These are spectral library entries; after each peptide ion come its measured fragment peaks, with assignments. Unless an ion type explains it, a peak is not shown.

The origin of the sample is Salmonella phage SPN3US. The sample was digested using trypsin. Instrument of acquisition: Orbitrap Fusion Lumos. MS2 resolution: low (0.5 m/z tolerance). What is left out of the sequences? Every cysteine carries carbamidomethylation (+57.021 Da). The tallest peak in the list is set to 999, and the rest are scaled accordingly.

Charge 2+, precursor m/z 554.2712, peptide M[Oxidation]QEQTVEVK
  147.09:762 [y1]
  228.13:121 [y2-H2O]
  246.19:831 [y2]
  276.16:546 [b2]
  375.25:372 [y3]
  405.16:306 [b3]
  457.29:151 [y4-NH3]
  474.37:308 [y4]
  533.34:113 [b4]
  545.49:609 [precursor-H2O^2+]
  575.35:427 [y5]
  634.32:115 [b5]
  685.36:108 [y6-H2O]
  686.33:288 [y6-NH3]
  703.41:540 [y6]
  814.39:193 [y7-H2O]
  832.44:999 [y7]
  833.45:125 [y7 isotope]
  943.52:370 [y8-NH3 or b8-H2O]
  960.46:198 [y8]
  961.46:112 [b8]
Conf.: very strong

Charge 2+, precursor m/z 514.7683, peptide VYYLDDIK
  129.19:207 [y1-H2O]
  136.17:999 [Imm-Y]
  147.19:196 [y1]
  235.20:985 [a2]
  242.22:55 [y2-H2O]
  260.23:300 [y2]
  263.22:270 [b2]
  375.34:143 [y3]
  426.19:111 [b3]
  490.30:170 [y4]
  603.42:293 [y5]
  766.43:866 [y6]
  767.28:92 [y6 isotope]
  929.46:325 [y7]
Conf.: very strong

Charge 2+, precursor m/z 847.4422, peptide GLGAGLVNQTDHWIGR
  110.19:315 [Imm-H]
  143.17:449 [a2]
  171.11:383 [b2]
  175.16:943 [y1]
  210.08:431 [b3-H2O]
  228.21:723 [b3]
  232.17:999 [y2]
  299.23:428 [b4]
  345.22:518 [y3]
  356.25:401 [b5]
  441.26:453 [a6]
  451.29:330 [b6-H2O]
  531.35:339 [y4]
  540.39:285 [a7]
  668.37:673 [y5]
Conf.: very strong

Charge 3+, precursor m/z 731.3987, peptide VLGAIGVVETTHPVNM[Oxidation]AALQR
  110.04:233 [Imm-H]
  175.13:395 [y1]
  185.21:999 [a2]
  213.18:462 [b2]
  242.16:330 [a3]
  270.15:638 [b3]
  303.22:158 [y2]
  341.20:492 [b4]
  398.27:219 [y3-H2O]
  410.33:195 [y7^2+]
  416.35:228 [y3]
  540.27:139 [y5-H2O]
  576.87:134 [y10^2+]
  742.69:146 [y13^2+]
  838.40:446 [b9]
  841.52:150 [y15^2+]
  870.42:489 [y16^2+]
  990.90:395 [y19^2+]
  1015.50:560 [y9]
  1016.52:311 [y9 isotope]
  1355.72:128 [b14-H2O]
Conf.: very strong

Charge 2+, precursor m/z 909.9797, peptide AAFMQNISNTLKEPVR
  120.22:706 [Imm-F]
  175.09:783 [y1]
  290.16:473 [b3]
  371.29:999 [y3]
  393.24:231 [a4]
  500.33:312 [y4]
  549.31:209 [b5]
  628.41:345 [y5]
  741.61:321 [y6]
  765.37:325 [y13^2+]
  842.53:202 [y7]
  901.00:507 [precursor-H2O^2+]
  956.63:201 [y8]
  1043.67:832 [y9]
  1156.67:282 [y10]
Conf.: very strong

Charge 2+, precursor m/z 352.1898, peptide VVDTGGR
  158.07:90 [y1-NH3]
  171.17:977 [a2]
  175.05:129 [y1]
  199.13:152 [b2]
  215.11:99 [y2-NH3]
  289.22:88 [y3]
  372.24:29 [y4-H2O]
  373.18:46 [y4-NH3]
  390.22:843 [y4]
  391.22:29 [y4 isotope]
  444.31:47 [a5]
  487.34:112 [y5-H2O]
  505.30:999 [y5]
  506.23:82 [y5 isotope]
  586.30:34 [y6-H2O]
  604.35:261 [y6]
  605.34:21 [y6 isotope]
Conf.: very strong